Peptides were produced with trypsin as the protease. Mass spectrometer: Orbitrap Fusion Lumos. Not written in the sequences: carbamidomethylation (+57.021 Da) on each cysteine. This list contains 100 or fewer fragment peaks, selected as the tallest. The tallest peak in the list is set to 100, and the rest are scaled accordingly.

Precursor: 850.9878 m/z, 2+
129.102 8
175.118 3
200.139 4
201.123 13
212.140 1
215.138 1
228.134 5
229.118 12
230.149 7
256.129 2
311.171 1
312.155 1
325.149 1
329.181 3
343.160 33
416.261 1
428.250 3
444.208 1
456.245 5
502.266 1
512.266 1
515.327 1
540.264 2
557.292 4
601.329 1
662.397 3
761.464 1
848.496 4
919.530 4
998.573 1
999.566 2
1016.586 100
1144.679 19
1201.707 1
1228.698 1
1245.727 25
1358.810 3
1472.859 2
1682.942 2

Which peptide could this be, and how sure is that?
DINITKPASVFVQLR, 99%

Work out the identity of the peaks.
1016.586 y_9
343.160 b_3
1245.727 y_11
1144.679 y_10
201.123 a_2
229.118 b_2
230.149 internal TK
456.245 b_4
228.134 internal IN
200.139 internal IN-CO
919.530 y_8
557.292 b_5
848.496 y_7
329.181 internal NIT
428.250 a_4
175.118 y_1
1358.810 y_12
662.397 y_5
999.566 y_9-NH3
256.129 internal PAS
1472.859 y_13
540.264 b_5-NH3
761.464 y_6
311.171 internal NIT-H2O
502.266 internal PASVF
325.149 b_3-H2O
215.138 internal IT
212.140 internal TK-H2O
416.261 y_3
1228.698 y_11-NH3
515.327 y_4
998.573 y_9-H2O
601.329 internal PASVFV